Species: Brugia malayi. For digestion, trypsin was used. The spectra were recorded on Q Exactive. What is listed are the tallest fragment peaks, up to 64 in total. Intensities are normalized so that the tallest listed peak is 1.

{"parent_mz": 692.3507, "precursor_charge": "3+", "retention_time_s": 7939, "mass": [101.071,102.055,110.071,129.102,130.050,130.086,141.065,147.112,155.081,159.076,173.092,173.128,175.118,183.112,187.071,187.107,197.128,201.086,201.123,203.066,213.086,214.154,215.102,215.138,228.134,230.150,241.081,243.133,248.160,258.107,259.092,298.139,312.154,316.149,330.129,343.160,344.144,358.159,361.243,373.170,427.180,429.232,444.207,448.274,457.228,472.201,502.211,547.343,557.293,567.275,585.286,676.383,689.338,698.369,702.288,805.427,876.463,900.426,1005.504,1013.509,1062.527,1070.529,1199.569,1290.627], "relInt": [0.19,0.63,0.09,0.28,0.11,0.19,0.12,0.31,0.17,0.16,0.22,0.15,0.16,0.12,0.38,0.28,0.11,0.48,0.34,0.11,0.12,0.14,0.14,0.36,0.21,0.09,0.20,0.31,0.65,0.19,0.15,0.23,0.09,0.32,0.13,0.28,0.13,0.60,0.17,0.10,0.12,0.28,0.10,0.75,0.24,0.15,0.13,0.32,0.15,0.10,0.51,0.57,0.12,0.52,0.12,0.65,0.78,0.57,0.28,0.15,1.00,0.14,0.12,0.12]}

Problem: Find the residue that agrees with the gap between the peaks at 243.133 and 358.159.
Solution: Observed difference: 115.026. Matching residue: aspartate (D). Residue mass: 115.027.

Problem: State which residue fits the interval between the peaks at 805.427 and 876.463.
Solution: The step is 71.036; alanine (A) has residue mass 71.037 and matches it.

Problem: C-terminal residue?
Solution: K, that is, lysine.

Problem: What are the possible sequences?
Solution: IEDVQISDLGEAEEVSITK
P(correct): 99%

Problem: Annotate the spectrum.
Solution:
y1	147.112
y2	248.160
y3	361.243
y4	448.274
y5	547.343
y6	676.383
y7	805.427
y8	876.463
y9	1005.504
y10	1062.527
y12	1290.627
y13 2+	689.338
b2	243.133
b3	358.159
b4	457.228
b5	585.286
b6	698.369
b8	900.426
b9	1013.509
b10	1070.529
b11	1199.569
y1-H2O	129.102
y1-NH3	130.086
y2-H2O	230.150
b5-H2O	567.275
a2	215.138
a4	429.232
a5	557.293
internal GE-CO	159.076
internal EA-CO	173.092
internal IS-CO	173.128
internal IS-H2O	183.112
internal GE	187.071
internal VS	187.107
internal EA	201.086
internal IS	201.123
internal SD	203.066
internal DV	215.102
internal VQ	228.134
internal EE-H2O	241.081
internal GEA	258.107
internal EE	259.092
internal ISD-H2O	298.139
internal ISD	316.149
internal EAE	330.129
internal DVQ	343.160
internal EDV	344.144
internal SDLG	373.170
internal QISD	444.207
internal EDVQ	472.201
Imm-Q	101.071
Imm-E	102.055

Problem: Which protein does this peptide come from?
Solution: Heat shock protein 60 (D0VBH6), residues 332 to 350; the same sequence is also encoded elsewhere (other genes: 5).